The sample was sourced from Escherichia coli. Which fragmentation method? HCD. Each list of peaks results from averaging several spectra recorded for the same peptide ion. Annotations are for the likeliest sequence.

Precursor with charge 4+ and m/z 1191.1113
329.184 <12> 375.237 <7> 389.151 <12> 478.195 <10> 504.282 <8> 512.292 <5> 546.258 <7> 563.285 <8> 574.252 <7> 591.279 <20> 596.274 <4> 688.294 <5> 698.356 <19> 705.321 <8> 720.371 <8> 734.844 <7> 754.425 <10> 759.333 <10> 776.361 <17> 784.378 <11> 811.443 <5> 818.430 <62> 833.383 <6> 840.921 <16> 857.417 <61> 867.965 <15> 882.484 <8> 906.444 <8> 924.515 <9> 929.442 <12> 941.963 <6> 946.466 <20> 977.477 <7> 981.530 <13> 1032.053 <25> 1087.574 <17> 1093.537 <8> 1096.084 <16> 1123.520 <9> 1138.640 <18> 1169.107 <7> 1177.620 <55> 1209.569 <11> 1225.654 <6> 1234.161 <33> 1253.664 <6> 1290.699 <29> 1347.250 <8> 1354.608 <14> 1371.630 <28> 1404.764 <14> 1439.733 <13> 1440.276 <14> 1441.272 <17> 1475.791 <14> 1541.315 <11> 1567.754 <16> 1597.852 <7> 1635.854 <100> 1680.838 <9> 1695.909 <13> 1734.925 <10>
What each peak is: 329.184 (int(TNL)), 375.237 (y3), 389.151 (int(MAAD)), 478.195 (b4), 504.282 (y4), 512.292 (int(PVLMA)), 563.285 (a5), 574.252 (b5-NH3), 591.279 (b5), 688.294 (b6-NH3), 705.321 (b6), 720.371 (y12++), 754.425 (y6), 759.333 (b7-NH3), 776.361 (b7), 818.430 (y14++), 833.383 (b8), 867.965 (y15++), 882.484 (y7), 924.515 (y16++), 929.442 (b9-NH3), 946.466 (b9), 981.530 (y17++), 1032.053 (y18++), 1087.574 (y19-NH3++), 1093.537 (b10), 1096.084 (y19++), 1138.640 (y9), 1169.107 (y20-NH3++), 1177.620 (y20++), 1225.654 (y21-NH3++), 1234.161 (y21++), 1253.664 (y10), 1290.699 (y22++), 1347.250 (y23++), 1354.608 (b12-NH3), 1371.630 (b12), 1404.764 (y24++), 1439.733 (y12), 1440.276 (y25++), 1475.791 (y26++), 1541.315 (y27++), 1567.754 (b14), 1597.852 (y28++), 1635.854 (y14), 1680.838 (b15), 1695.909 (y30++), 1734.925 (y15)
ID: YAENINAGLFDYPVLMAADILLYQTNLVPVGEDQKQHLELSR (prob. 99%)
Modifications: none
Chemical formula: C215H334N54O66S
Calculated monoisotopic mass: 4760.4160 Da
Explained intensity: 81%
Order not shown by the fragments: Y1-N4, D11-Y12, P13-V14, P29-V30, G31-E32, Q34-K35, H37-L38, L40-R42